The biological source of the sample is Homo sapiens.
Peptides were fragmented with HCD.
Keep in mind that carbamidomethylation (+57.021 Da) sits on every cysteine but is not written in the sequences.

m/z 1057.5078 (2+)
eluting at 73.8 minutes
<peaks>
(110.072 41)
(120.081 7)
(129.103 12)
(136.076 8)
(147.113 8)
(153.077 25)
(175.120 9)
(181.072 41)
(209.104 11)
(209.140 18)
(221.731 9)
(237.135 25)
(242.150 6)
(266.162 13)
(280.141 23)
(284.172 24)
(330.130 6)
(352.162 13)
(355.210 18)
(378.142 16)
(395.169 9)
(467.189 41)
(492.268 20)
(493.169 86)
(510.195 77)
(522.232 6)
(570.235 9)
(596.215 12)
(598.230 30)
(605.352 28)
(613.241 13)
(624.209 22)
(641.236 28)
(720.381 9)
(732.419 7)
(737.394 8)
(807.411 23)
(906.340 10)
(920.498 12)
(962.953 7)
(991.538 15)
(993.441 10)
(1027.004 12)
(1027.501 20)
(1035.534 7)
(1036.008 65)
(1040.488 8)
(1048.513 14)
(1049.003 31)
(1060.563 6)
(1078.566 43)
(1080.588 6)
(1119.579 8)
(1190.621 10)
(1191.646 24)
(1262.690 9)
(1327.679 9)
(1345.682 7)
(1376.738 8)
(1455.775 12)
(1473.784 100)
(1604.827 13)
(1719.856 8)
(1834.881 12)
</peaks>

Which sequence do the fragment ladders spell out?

Precursor record: m/z 1057.5078 | charge 2+ | neutral mass 2113.001 Da.

Take water plus a proton (19.018) as the start and read the y series from the C-terminus:
y1 147.113: +128.095 = K
y2 284.172: +137.059 = H
y3 355.210: +71.038 = A
y4 492.268: +137.058 = H
y5 605.352: +113.084 = L/I
y6 720.381: +115.029 = D
y7 807.411: +87.030 = S
y8 920.498: +113.087 = L/I
y9 991.538: +71.040 = A
y10 1078.566: +87.028 = S
y11 1191.646: +113.080 = L/I
y12 1262.690: +71.044 = A
y13 1376.738: +114.048 = N
y14 1473.784: +97.046 = P
y15 1604.827: +131.043 = M
y16 1719.856: +115.029 = D
y17 1834.881: +115.025 = D
End of the y ladder to MH+: 279.13 = a stretch that the mass alone does not identify

b-ion series, N-terminus onward, starting at 1.007 (a proton):
b1 181.072: +180.065 = H with the terminal +43.01
b2 280.141: +99.069 = V
b3 395.169: +115.028 = D
b4 510.195: +115.026 = D
b5 641.236: +131.041 = M

Sequence matched: (carb)-HVDDMPNALSALSDLHAHK (theoretical mass 2113.001 Da). Note that the steps do not separate L from I.

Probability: 0.99
Matched peaks: 147.113 (y1), 284.172 (y2), 355.210 (y3), 492.268 (y4), 605.352 (y5), 720.381 (y6), 807.411 (y7), 920.498 (y8), 991.538 (y9), 1078.566 (y10), 1191.646 (y11), 1262.690 (y12), 1376.738 (y13), 1473.784 (y14), 737.394 (y14++), 1604.827 (y15), 1719.856 (y16), 1834.881 (y17), 181.072 (b1), 280.141 (b2), 395.169 (b3), 510.195 (b4), 641.236 (b5), 129.103 (y1-H2O), 266.162 (y2-H2O), 1060.563 (y10-H2O), 1455.775 (y14-H2O), 906.340 (b8-NH3), 153.077 (a1), 613.241 (a5), 1048.513 (prec-H2O++), 1049.003 (prec-NH3++), 209.104 (int(HA)), 330.130 (int(VDD)), 110.072 (immonium H)